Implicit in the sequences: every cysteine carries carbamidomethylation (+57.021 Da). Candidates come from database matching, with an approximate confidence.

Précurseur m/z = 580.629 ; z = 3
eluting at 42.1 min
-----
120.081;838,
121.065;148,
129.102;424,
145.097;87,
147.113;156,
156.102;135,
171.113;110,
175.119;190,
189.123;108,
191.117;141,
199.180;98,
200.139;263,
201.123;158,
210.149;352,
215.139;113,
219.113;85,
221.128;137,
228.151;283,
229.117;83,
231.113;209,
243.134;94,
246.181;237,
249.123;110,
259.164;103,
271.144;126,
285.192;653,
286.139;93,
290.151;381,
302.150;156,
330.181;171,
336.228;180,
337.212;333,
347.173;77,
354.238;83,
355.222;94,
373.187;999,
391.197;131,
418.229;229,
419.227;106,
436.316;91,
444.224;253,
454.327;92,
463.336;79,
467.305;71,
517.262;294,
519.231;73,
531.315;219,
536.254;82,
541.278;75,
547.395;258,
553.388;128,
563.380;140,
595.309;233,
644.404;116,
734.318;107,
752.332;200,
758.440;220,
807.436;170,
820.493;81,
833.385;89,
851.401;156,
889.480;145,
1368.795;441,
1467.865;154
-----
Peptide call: QGHNVSEVMNLIGDVK
Match probability: 0.99
Monoisotopic mass: 1738.8672 Da
Precursor neutral mass: 1738.865 Da
Order not fixed by the main ion series: Q1-V5, S6-E7, G13-D14
Matched peaks: 147.113 (y1), 246.181 (y2), 418.229 (y4), 531.315 (y5), 644.404 (y6), 758.440 (y7), 889.480 (y8), 536.254 (b5), 752.332 (b7), 851.401 (b8), 129.102 (y1-H2O), 519.231 (b5-NH3), 734.318 (b7-H2O), 833.385 (b8-H2O)

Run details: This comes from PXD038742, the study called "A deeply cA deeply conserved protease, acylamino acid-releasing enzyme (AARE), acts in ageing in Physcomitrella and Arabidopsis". Conditions of this sample: organism: Physcomitrella patens. The sample was digested using trypsin. Spectrometer: Q Exactive.